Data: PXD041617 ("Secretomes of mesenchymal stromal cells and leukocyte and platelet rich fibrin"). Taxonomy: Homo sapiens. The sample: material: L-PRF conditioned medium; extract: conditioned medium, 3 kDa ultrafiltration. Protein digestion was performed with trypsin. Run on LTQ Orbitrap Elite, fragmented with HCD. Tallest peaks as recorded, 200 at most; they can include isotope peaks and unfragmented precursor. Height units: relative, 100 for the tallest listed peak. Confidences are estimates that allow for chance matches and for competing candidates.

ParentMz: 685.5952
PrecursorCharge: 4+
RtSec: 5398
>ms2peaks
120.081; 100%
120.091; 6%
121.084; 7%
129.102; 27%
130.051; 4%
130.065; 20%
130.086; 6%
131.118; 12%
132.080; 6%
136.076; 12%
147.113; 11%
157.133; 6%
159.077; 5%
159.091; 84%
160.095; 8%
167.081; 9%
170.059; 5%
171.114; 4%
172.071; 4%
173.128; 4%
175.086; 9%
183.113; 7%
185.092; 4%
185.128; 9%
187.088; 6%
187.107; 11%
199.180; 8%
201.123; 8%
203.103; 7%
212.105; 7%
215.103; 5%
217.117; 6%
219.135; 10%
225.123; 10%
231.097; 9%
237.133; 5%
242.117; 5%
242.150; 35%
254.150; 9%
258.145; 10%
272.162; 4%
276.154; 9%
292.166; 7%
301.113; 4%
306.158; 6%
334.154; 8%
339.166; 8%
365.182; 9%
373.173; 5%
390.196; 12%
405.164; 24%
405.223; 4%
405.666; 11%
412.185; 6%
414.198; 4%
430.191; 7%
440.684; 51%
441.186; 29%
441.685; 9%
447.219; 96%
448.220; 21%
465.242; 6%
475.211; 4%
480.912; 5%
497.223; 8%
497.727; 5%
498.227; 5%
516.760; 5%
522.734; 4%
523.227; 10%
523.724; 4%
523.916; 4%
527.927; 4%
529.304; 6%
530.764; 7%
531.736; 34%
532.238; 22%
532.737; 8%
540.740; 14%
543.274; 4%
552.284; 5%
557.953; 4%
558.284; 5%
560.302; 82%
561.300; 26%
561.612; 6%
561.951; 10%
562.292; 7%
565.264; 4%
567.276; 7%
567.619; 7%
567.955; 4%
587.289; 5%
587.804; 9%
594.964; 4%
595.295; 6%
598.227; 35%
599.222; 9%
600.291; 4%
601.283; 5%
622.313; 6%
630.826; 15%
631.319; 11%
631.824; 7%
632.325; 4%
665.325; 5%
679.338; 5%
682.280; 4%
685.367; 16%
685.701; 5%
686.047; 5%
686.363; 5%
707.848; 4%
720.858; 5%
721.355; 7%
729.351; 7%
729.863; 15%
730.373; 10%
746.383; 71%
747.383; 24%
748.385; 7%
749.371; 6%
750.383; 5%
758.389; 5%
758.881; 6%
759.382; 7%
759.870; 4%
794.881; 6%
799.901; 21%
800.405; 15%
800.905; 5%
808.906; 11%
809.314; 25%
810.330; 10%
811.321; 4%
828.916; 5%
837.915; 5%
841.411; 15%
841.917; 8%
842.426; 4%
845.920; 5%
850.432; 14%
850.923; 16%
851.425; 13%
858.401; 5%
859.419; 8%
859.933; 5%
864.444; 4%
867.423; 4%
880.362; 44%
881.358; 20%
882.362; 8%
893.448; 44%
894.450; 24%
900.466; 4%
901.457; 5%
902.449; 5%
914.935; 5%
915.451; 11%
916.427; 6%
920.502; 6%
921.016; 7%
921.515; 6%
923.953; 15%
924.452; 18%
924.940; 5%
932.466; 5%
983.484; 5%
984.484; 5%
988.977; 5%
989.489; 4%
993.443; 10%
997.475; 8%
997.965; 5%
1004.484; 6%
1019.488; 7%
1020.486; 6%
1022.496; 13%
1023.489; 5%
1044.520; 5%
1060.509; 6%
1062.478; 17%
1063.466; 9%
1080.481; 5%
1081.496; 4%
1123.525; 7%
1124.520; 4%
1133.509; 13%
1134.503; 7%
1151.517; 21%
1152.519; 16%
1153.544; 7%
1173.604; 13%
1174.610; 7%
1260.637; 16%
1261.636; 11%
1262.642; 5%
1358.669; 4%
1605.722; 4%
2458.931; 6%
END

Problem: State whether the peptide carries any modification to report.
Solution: No, none.

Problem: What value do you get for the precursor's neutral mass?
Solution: By the relation M = (m/z − 1.00728) × 4, M is 2738.352 Da.

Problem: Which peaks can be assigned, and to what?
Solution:
m/z 147.11: y1 +K
m/z 276.15: y2 +E
m/z 390.20: y3 +N
m/z 447.22: y4 +G
m/z 560.30: y5 +L
m/z 746.38: y6 +W
m/z 893.45: y7 +F
m/z 1022.50: y8 +E
m/z 1123.53: y9 +T
m/z 242.15: b2 +IQ
m/z 1060.51: b9
m/z 530.76: b9++
m/z 1173.60: b10 +L
m/z 1260.64: b11 +S
m/z 630.83: b11++
m/z 679.34: b12++ +P
m/z 729.86: b13++ +T
m/z 758.39: b14++ +G
m/z 808.91: b15++ +T
m/z 859.42: b16++ +T
m/z 923.95: b17++ +E
m/z 997.48: b18++ +F
m/z 665.33: b18+++
m/z 129.10: y1-H2O
m/z 130.09: y1-NH3
m/z 258.15: y2-H2O
m/z 373.17: y3-NH3
m/z 187.09: y3-NH3++
m/z 430.19: y4-NH3
m/z 543.27: y5-NH3
m/z 729.35: y6-NH3
m/z 365.18: y6-NH3++
m/z 1004.48: y8-H2O
m/z 225.12: b2-NH3
m/z 622.31: b11-NH3++
m/z 720.86: b13-H2O++
m/z 721.36: b13-NH3++
m/z 749.37: b14-H2O++
m/z 799.90: b15-H2O++
m/z 850.43: b16-H2O++
m/z 850.92: b16-NH3++
m/z 914.94: b17-H2O++
m/z 915.45: b17-NH3++
m/z 988.98: b18-NH3++
m/z 159.08: internal TG
m/z 167.08: internal SP-H2O
m/z 171.11: internal LG
m/z 172.07: internal GN
m/z 173.13: internal LS-CO
m/z 183.11: internal LS-H2O
m/z 185.09: internal SP
m/z 201.12: internal LS
m/z 203.10: internal TT
m/z 231.10: internal TE
m/z 292.17: internal YK
m/z 301.11: internal GNE
m/z 306.16: internal FW-CO
m/z 334.15: internal FW
m/z 414.20: internal LGNE
m/z 120.08: imm F
m/z 136.08: imm Y
m/z 159.09: imm W
m/z 121.08: imm F iso1
m/z 160.10: imm W iso1
m/z 448.22: y4 iso1
m/z 747.38: y6 iso1
m/z 748.39: y6 iso2
m/z 800.41: b15-H2O++ iso1
m/z 800.91: b15-H2O++ iso2
m/z 851.43: b16-NH3++ iso1
m/z 894.45: y7 iso1
m/z 924.45: b17++ iso1
m/z 1124.52: y9 iso1
m/z 1174.61: b10 iso1
m/z 1261.64: b11 iso1
m/z 1262.64: b11 iso2

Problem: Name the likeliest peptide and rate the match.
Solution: IQYKEGFGHLSPTGTTEFWLGNEK
Assignment confidence: 90%